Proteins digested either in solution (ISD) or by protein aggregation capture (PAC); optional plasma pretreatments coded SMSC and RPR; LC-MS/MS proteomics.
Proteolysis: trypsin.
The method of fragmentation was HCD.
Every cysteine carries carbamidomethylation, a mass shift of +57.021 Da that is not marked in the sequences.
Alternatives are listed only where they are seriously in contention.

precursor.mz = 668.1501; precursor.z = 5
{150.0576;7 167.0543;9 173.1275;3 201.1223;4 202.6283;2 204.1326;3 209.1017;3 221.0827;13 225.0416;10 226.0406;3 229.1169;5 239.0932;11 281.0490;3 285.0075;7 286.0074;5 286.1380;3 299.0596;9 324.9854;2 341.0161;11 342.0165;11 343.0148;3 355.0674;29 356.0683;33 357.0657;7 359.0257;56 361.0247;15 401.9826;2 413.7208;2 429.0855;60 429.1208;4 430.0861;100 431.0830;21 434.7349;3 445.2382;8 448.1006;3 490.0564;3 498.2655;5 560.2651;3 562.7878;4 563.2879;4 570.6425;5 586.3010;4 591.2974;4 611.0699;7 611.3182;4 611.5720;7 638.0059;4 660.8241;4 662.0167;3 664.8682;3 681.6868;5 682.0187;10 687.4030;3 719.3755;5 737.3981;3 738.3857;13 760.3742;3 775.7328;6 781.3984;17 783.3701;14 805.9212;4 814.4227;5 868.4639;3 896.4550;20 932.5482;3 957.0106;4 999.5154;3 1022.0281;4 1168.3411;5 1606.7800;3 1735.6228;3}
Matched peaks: 204.13: y2 +GK, 445.24: y5 +GPS, 560.27: y6 +D, 760.37: y8 +TV, 737.40: y15(2+), 805.92: y16(2+) +H, 570.64: y17(3+) +V, 638.01: y19(3+) +TT, 1022.03: y20(2+) +M, 681.69: y20(3+), 719.38: y21(3+) +L, 738.39: y22(3+) +G, 781.40: y23(3+) +E, 814.42: y24(3+) +V, 783.37: b7, 896.46: b8 +I, 498.27: b9(2+) +V, 562.79: b10(2+) +E, 591.30: b11(2+) +G, 999.52: y10-NH3, 586.30: y12-NH3(2+), 868.46: a8, 286.14: internal VEG, 563.29: b10(2+) isotope, 682.02: y20(3+) isotope
Candidate sequences:
* VIHDNFGIVEGLMTTVHAITATQKTVDGPSGK (90%)
Molecular formula: C146H238N40O47S
Precursor error: -1.3 ppm
Matched intensity: 24%
Cleavages seen: 14 of 31
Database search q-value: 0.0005
Neutral mass: 3335.714 Da
Order not fixed by the main ion series: V1-G7, A18-K24, T25-V26, G28-S30, G31-K32